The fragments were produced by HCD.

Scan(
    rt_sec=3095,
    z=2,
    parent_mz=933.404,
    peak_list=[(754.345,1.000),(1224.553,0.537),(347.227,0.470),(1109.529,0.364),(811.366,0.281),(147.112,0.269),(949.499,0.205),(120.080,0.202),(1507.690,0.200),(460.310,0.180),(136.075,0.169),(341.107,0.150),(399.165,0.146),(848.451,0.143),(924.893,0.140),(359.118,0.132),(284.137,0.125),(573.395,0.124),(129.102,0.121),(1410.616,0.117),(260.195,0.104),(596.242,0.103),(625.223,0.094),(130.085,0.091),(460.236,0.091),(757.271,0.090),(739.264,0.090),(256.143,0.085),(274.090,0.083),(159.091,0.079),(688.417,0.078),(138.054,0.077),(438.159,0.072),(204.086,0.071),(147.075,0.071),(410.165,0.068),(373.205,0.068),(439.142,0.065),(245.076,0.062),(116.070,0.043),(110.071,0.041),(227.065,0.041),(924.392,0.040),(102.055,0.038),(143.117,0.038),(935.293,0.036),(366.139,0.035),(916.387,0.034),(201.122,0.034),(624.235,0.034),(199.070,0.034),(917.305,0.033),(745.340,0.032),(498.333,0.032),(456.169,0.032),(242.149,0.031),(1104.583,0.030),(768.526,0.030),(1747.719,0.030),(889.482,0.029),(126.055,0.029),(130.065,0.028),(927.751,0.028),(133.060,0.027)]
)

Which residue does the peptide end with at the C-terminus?
Lysine (K)

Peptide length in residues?
15 residues.

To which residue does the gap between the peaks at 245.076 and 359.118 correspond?
Gap: 114.042 | Match: asparagine (N) | Residue mass: 114.043

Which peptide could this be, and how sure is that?
EDNPWDC(cam)TC(cam)DLLSLK
Confidence: 0.99
Could also be: none

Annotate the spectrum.
754.35 y12 2+, 1224.55 y10, 347.23 y3, 1109.53 y9, 811.37 y13 2+, 147.11 y1, 949.50 y8, 1507.69 y12, 460.31 y4, 341.11 b3-H2O, 399.17 internal-PWD, 848.45 y7, 924.89 p-NH3 2+, 359.12 b3, 284.14 internal-PW, 573.40 y5, 129.10 y1-H2O, 260.20 y2, 625.22 b5-NH3, 130.09 y1-NH3, 757.27 b6, 739.26 b6-H2O, 256.14 internal-PW-CO, 159.09 imm(W), 688.42 y6, 438.16 b4-H2O, 439.14 b4-NH3, 245.08 b2, 227.07 b2-H2O, 924.39 p-H2O 2+, 102.06 a1, 201.12 internal-LS, 624.24 b5-H2O, 917.31 b7, 745.34 y12-H2O 2+, 456.17 b4

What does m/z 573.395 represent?
The peak at m/z 573.395 is y5: the last 5 residues (LLSLK), charge 1+.